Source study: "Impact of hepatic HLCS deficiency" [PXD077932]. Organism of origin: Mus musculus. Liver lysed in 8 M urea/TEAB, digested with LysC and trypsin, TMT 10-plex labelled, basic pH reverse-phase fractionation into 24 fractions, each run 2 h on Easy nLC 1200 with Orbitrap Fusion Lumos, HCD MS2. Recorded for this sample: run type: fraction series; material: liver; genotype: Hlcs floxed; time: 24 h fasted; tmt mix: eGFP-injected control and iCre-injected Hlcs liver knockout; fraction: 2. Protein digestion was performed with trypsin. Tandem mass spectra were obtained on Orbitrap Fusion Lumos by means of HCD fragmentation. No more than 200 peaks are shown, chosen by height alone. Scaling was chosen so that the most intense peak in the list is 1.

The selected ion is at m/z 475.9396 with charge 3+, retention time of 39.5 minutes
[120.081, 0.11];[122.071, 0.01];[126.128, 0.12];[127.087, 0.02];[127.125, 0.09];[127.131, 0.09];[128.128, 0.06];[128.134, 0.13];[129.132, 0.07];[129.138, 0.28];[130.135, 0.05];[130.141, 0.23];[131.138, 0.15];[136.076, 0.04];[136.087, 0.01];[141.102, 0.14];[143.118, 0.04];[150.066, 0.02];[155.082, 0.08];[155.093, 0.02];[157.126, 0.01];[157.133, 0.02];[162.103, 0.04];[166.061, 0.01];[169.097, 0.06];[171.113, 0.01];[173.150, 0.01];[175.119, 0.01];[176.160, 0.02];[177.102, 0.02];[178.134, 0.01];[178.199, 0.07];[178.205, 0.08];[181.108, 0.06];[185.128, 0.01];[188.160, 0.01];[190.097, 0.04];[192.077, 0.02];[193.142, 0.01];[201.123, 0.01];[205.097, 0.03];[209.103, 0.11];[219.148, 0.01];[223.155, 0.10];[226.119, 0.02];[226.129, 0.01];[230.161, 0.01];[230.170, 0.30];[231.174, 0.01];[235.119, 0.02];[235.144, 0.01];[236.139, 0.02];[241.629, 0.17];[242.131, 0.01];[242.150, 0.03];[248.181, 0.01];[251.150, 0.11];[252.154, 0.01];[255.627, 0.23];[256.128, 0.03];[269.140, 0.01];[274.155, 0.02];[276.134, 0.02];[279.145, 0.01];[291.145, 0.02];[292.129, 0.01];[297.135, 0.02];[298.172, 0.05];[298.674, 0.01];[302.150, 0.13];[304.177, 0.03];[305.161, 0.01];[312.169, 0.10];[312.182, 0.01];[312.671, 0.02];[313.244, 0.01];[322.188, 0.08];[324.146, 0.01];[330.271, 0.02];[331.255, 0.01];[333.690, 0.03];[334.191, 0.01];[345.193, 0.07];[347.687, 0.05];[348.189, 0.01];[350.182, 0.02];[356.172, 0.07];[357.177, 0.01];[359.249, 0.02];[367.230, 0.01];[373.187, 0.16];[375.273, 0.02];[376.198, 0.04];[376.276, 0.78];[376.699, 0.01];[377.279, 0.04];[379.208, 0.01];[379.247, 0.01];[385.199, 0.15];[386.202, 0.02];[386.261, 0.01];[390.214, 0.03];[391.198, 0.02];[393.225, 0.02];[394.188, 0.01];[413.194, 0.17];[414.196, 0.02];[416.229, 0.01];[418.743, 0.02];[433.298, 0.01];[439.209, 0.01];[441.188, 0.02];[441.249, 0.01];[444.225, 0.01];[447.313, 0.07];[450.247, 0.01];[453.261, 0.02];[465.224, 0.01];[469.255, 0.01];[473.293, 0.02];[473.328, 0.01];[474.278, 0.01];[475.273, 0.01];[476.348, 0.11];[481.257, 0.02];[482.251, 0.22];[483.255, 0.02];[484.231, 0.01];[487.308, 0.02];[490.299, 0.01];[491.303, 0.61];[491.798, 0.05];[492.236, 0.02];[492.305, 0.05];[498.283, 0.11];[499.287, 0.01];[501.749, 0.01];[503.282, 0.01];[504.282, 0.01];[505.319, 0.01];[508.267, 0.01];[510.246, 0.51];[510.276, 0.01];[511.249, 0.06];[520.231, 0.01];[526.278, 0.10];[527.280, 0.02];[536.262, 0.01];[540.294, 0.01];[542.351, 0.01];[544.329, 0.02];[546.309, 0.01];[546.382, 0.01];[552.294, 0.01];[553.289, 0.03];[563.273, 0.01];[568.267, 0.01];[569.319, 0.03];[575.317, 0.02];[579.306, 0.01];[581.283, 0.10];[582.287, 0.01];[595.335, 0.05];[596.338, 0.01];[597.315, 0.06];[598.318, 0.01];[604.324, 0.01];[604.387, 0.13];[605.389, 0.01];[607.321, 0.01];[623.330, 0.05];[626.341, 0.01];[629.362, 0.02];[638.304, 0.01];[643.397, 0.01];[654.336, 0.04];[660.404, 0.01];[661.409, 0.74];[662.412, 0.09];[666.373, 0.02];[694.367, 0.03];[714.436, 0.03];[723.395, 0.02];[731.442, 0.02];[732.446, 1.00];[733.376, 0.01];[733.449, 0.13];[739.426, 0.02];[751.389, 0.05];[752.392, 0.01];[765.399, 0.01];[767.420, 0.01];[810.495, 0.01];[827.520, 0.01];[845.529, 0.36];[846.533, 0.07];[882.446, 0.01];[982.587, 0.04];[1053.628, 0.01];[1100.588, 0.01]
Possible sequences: {"APGFAHLAGLDK(+229.16)": "99%"}
Chemical formula: C63[13C]4H105N16[15N]O17
Theoretical neutral mass: 1424.7979 Da
Error: -0.6 ppm
Matched intensity: 73%
Cleavages seen: 10 of 11
Source protein: NADH dehydrogenase [ubiquinone] iron-sulfur protein 2, mitochondrial (Ndufs2, Q91WD5)
Protein positions: 426-437
Protein's organism: Mus musculus
Peak annotations: 732.446 (y5), 376.276 (y1), 661.409 (y4), 491.303 (y2), 510.246 (int(PGFAH)), 845.529 (y6), 230.170 (whole tag), 129.138 (reporter ion), 130.141 (reporter ion), 413.194 (int(GFAH)), 373.187 (b4), 131.138 (reporter ion), 141.102 (a2), 128.134 (reporter ion), 604.387 (y3), 302.150 (int(PGF)), 733.449 (y5 13C), 126.128 (reporter ion), 251.150 (int(HL)), 209.103 (int(AH)), 120.081 (imm F), 581.283 (b6), 223.155 (int(HL-28)), 127.125 (reporter ion), 127.131 (reporter ion), 662.412 (y4 13C), 322.188 (int(AHL)), 155.082 (int(PG)), 129.132 (reporter ion), 356.172 (int(FAH)), 345.193 (a4), 846.533 (y6 13C), 169.097 (b2), 511.249 (int(PGFAH) 13C), 128.128 (reporter ion), 181.108 (int(AH-28)), 130.135 (reporter ion), 492.305 (y7^2 13C), 347.687 (b7^2), 623.330 (int(PGFAHL)), 491.798 (y7^2), 143.118 (int(GL-28)), 377.279 (y1 13C), 982.587 (y7), 694.367 (b7), 205.097 (int(GF)), 553.289 (a6), 714.436 (y5-18), 242.150 (int(LAG)), 629.362 (y10^2), 127.087 (int(PG-28)), 177.102 (int(GF-28)), 666.373 (a7), 157.133 (int(LA-28)), 359.249 (y1-17), 226.119 (b3), 393.225 (int(AHLA)), 276.134 (int(GFA)), 291.145 (b6^2), 473.293 (y2-18), 414.196 (int(GFAH) 13C), 416.229 (a5), 444.225 (b5), 185.128 (int(LA)), 348.189 (b7^2 13C), 1053.628 (y8), 827.520 (y6-18), 474.278 (y2-17), 605.389 (y3 13C), 765.399 (b8), 469.255 (int(FAHL)), 643.397 (y4-18), 582.287 (b6 13C), 357.177 (int(AGLD)), 379.208 (int(HLAG)), 231.174 (whole tag 13C), 563.273 (b6-18), 252.154 (int(HL) 13C), 171.113 (int(GL))